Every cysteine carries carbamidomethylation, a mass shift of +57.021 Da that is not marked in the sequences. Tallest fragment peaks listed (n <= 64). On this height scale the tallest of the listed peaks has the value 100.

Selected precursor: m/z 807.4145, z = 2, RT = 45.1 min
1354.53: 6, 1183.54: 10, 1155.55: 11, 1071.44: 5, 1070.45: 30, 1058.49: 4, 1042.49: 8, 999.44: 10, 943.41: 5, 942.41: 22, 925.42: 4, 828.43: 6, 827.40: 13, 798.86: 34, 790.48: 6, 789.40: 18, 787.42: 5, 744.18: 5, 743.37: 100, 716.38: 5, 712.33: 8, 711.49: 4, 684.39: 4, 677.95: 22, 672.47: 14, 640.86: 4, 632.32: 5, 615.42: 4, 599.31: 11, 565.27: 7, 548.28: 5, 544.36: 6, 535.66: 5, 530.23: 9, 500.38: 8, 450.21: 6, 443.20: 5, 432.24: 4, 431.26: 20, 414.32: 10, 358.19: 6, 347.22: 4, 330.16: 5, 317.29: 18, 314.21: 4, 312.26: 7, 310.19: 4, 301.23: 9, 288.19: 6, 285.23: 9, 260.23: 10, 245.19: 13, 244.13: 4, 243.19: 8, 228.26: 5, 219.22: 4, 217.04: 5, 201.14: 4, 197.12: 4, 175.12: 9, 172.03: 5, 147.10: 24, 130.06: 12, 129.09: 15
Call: RANGAEIDDGAINGIK
Est. probability: 99%
PTMs: none | Chemical formula: C66H112N22O25 | Bonds covered: 11 of 15 | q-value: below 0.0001 | Order not fixed by the main ion series: R1-A2, N3-E6
Matched peaks:
  147.10 y1
  260.23 y2
  317.29 y3
  431.26 y4
  544.36 y5
  615.42 y6
  672.47 y7
  787.42 y8
  228.26 b2
  599.31 b6
  712.33 b7
  827.40 b8
  942.41 b9
  999.44 b10
  1070.45 b11
  1183.54 b12
  1354.53 b14
  677.95 b14²⁺
  243.19 y2-NH3
  925.42 b9-NH3
  314.21 a3
  684.39 a7
  1042.49 a11
  1155.55 a12
  129.09 a1 or y1-H2O
  414.32 b8²⁺ or y4-NH3
  798.86 p-H2O²⁺
  432.24 y4 M+1
  828.43 b8 M+1
  943.41 b9 M+1
  1071.44 b11 M+1

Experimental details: Material from Salmonella phage SPN3US was analysed. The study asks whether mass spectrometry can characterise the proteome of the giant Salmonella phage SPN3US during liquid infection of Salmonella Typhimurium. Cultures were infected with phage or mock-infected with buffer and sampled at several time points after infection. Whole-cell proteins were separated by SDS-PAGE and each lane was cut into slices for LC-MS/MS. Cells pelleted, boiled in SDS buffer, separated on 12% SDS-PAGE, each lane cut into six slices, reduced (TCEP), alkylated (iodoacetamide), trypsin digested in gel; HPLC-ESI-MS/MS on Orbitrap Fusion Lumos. Conditions of this sample: material: cells; medium: M9CA medium with glucose. Enzyme: trypsin. Tandem mass spectra were obtained on Orbitrap Fusion Lumos. The fragment scans are low resolution (about ±0.5 m/z).